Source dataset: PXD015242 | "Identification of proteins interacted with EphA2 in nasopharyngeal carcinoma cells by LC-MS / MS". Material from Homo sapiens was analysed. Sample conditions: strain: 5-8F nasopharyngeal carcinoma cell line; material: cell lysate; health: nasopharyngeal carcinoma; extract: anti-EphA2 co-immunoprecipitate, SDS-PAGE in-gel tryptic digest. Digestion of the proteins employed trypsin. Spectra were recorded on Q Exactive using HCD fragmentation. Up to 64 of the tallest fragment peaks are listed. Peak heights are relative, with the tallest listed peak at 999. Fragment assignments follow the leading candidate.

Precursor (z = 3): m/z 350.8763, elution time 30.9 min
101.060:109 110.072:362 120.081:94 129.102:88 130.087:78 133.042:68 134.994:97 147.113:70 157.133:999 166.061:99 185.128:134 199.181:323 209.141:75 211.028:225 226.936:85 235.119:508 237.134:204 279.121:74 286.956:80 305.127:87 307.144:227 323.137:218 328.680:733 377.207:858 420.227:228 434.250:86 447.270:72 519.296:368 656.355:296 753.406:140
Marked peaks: 147.113 y1, 307.144 y2, 420.227 y3, 519.296 y4, 656.355 y5, 328.680 y5++, 753.406 y6, 377.207 y6++, 185.128 b2, 129.102 y1-H2O, 130.087 y1-NH3, 157.133 a2, 209.141 internal HV-CO, 235.119 internal PH, 237.134 internal HV, 447.270 internal LPHV, 110.072 imm(H), 133.042 imm(C(cam))
Interpretation: ALLPHVLC[Carbamidomethyl]K
Est. probability: 99%
Modifications: carbamidomethylation on C8; Formula: C48H83N13O11S; Intensity explained: 78%; Bond coverage: 7 of 8; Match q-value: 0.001; Source protein: Heterogeneous nuclear ribonucleoprotein U-like protein 2 (HNRNPUL2, Q1KMD3); Organism: Homo sapiens; Neutral mass: 1049.607 Da